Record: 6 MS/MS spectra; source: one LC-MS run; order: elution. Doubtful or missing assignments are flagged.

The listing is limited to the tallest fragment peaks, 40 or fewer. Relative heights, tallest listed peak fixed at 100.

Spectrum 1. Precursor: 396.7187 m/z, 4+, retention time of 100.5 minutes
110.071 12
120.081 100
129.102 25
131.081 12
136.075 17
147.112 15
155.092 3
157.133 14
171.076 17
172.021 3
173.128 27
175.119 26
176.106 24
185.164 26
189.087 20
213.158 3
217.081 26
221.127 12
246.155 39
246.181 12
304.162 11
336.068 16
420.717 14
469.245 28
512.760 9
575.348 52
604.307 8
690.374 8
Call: FTVLVSPHVN[Deamidated]KDAR
Confidence: strong
Next best: none found
Mods: deamidation on N10
Intensity explained: 48%
Residues the ladder does not order: F1-V5, H8-V9, N10-D12
What each peak is:
110.071 immonium H
120.081 immonium F
175.119 y1
185.164 internal VL-CO
213.158 internal VL
221.127 a2
246.155 y2
420.717 y7++
469.245 y8++
512.760 y9++
604.307 y5

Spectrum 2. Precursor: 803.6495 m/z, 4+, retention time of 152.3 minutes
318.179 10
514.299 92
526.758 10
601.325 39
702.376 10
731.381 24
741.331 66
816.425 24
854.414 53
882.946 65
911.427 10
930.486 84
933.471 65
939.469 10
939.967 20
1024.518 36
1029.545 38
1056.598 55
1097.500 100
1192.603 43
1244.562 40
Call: SRYGNYIGGEFVTPVKGQYFENTSPVNGK via the M+3 peak
Confidence: strong
Next best: none found
Mods: none
Intensity explained: 64%
Residues the ladder does not order: S1-Y6, G9-E10, P14-E21, P25-V26, N27-K29
What each peak is:
318.179 y3
514.299 y5
601.325 y6
702.376 y7
741.331 b6
816.425 y8
854.414 b7
882.946 y16++
911.427 b8
933.471 y17++
1097.500 b10
1244.562 b11

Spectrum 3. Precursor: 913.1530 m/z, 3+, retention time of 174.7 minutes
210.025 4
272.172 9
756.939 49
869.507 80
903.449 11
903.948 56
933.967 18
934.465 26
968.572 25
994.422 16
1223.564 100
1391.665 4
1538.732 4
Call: VFADRADYLGDPAFTKVPVDQLVAK via the M+2 peak
Confidence: weak
Next best: none found
What each peak is:
756.939 y14++
869.507 y8
933.967 b17++
934.465 b17++ iso1
968.572 y9
1223.564 b11
1391.665 b13
1538.732 b14

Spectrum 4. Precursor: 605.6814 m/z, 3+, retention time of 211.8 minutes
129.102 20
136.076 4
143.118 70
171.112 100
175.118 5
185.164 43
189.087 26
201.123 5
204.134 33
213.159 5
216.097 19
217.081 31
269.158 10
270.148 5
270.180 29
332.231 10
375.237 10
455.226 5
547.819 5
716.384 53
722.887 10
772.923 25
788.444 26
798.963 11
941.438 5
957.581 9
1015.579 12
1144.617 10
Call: VAVISSLENIEDIVKGK via the M+1 peak
Confidence: very strong
Next best: none found
Mods: none
Intensity explained: 74%
Residues the ladder does not order: V1-A2, S5-L7, N9-I10, E11-V14, G16-K17
What each peak is:
129.102 y1-H2O
143.118 a2
171.112 b2
185.164 internal VI-CO
201.123 internal IS
204.134 y2
213.159 internal VI
270.180 b3
332.231 y3
716.384 y13++
772.923 y14++
788.444 y7
1015.579 y9
1144.617 y10

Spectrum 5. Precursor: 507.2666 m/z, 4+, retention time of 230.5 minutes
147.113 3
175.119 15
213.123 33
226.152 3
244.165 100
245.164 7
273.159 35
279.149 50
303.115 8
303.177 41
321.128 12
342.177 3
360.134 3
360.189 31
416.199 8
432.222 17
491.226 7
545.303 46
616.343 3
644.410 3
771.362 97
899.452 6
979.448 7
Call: EGVVDHDLNLLGFALEAGR via the M+1 peak
Confidence: strong
Next best: none found
Mods: none
Intensity explained: 31%
Residues the ladder does not order: E1-N9, L10-F13, A17-G18
What each peak is:
175.119 y1
273.159 y5++
303.177 y3
432.222 y4
545.303 y5
616.343 y6
979.448 b9

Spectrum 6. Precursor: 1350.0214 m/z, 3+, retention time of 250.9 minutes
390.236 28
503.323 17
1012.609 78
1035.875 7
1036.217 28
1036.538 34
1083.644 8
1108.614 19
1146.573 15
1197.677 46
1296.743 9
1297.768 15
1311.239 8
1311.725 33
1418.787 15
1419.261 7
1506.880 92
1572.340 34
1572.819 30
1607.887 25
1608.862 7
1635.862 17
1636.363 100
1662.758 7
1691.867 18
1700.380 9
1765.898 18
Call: LSADEMQGAC[Carbamidomethyl]FTISSLGHIGGTGFTPIVNAPEVAILGVSK via the M+3 peak
Confidence: weak
Next best: LSADEMQ[Deamidated]GAC[Carbamidomethyl]FTISSLGHIGGTGFTPIVNAPEVAILGVSK via the M+2 peak - very weak
What each peak is under the best match:
390.236 y4
503.323 y5
1012.609 y10
1083.644 y11
1197.677 y12
1296.743 y13
1311.239 y27++
1506.880 y15
1635.862 y33++
1636.363 y33++ iso1

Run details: Taxonomy: Pseudomonas putida KT2440. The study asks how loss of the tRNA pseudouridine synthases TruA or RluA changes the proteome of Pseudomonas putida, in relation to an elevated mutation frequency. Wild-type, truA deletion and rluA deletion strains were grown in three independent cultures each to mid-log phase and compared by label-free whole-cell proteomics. Protein cleavage by trypsin. Instrument: LTQ Orbitrap XL.